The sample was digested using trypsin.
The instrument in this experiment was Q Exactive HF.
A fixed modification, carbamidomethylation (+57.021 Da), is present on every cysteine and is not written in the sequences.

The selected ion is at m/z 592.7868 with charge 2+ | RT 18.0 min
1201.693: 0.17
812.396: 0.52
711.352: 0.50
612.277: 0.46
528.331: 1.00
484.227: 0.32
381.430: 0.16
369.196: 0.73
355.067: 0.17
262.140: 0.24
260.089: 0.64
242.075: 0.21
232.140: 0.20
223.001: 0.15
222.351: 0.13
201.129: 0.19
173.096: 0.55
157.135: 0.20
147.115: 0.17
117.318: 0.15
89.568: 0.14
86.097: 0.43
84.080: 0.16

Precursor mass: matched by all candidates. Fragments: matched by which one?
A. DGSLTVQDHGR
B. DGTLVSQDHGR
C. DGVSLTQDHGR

Option: A; peptide: DGSLTVQDHGR.

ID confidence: 0.99
Assignments:
y2: 232.14
y3: 369.20
y4: 484.23
y5: 612.28
y6: 711.35
y7: 812.40
b3: 260.09
b3-H2O: 242.08
imm. L/I: 86.10